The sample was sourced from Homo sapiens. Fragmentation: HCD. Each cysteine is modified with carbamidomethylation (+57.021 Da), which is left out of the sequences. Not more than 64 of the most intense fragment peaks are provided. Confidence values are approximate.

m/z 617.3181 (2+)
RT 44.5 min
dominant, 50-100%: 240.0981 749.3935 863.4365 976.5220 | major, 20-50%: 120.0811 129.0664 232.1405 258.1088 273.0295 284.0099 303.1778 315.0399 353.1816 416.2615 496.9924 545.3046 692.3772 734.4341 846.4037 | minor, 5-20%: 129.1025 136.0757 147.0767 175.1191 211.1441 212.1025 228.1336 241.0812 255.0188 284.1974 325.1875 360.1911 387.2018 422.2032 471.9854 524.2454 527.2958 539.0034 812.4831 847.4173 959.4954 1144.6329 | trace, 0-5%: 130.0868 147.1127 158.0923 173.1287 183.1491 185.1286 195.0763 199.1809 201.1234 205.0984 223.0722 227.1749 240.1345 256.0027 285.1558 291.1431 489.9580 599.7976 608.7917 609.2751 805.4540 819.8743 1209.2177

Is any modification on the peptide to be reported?
Negative.

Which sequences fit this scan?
{"EQLNGFELAGR": 0.99}

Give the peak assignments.
175.12 y1, 232.14 y2, 303.18 y3, 416.26 y4, 545.30 y5, 692.38 y6, 749.39 y7, 863.44 y8, 976.52 y9, 258.11 b2, 158.09 y1-NH3, 527.30 y5-H2O, 846.40 y8-NH3, 959.50 y9-NH3, 240.10 b2-H2O, 241.08 b2-NH3, 353.18 b3-H2O, 524.25 b5-H2O, 129.07 int(AG), 185.13 int(LA), 205.10 int(GF), 228.13 int(LN), 285.16 int(LNG), 120.08 F immonium

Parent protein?
RNA-binding protein 39 (RBM39, Q14498), residues 309 to 319 (not unique: other genes encoding it, 1).

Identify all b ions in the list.
b2.

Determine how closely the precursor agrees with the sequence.
The calculated m/z is 617.3148, so the error is +5.4 ppm.